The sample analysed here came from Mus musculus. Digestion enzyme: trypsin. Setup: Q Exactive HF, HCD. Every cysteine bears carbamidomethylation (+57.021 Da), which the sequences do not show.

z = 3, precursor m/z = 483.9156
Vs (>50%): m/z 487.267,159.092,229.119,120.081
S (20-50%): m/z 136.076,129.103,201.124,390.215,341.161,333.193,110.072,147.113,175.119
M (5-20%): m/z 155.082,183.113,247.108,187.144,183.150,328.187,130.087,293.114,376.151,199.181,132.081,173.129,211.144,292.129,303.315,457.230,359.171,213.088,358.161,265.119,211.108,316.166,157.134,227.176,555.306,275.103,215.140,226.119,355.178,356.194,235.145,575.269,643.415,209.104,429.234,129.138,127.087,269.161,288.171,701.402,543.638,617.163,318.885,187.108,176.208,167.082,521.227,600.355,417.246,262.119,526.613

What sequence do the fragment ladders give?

For precursor m/z 483.9156 and charge 3+: neutral mass 1448.725 Da.

y ladder as read from the C-terminus, with water plus a proton (19.018) as the base:
y1 147.113: +128.095 = K
y2 333.193: +186.080 = W
y3 390.215: +57.022 = G
y4 487.267: +97.052 = P
y5 600.355: +113.088 = L/I
y6 701.402: +101.047 = T
What remains between the final y ion and the whole peptide (MH+)? 748.33 = a gap, not read here

b-ion series, N-terminus onward, starting at 1.007 (a proton):
b2 229.119: +228.112 = possibly D + L/I, or E + V, or M + P
b3 328.187: +99.068 = V
b4 457.230: +129.043 = E

The complement of y 701.402 lies 292.11 from b 457.230: possibly E + Y

What the steps support is (228.112 Da)VE(292.11 Da)TLPGWK; they leave the rest open. Each L may be isoleucine.

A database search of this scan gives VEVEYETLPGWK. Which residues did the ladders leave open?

- VE: calculated 228.111, observed 228.112
- YE: calculated 292.106, observed 292.11
The whole peptide comes to 1448.719 Da, against 1448.725 measured.

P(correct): 99%
Ion assignments:
487.267,y4
159.092,imm(W)
229.119,b2
136.076,imm(Y)
129.103,y1-H2O
201.124,a2
390.215,y3
341.161,internal PGW
333.193,y2
147.113,y1
155.082,internal PG
187.144,internal TL-CO
183.150,internal LP-CO
328.187,b3
130.087,y1-NH3
293.114,internal EY
211.144,internal LP
457.230,b4
358.161,internal EVE
265.119,internal EY-CO
211.108,b2-H2O
316.166,y2-NH3
275.103,internal EY-H2O
215.140,internal TL
429.234,a4
127.087,internal PG-CO
701.402,y6
521.227,internal EVEY
600.355,y5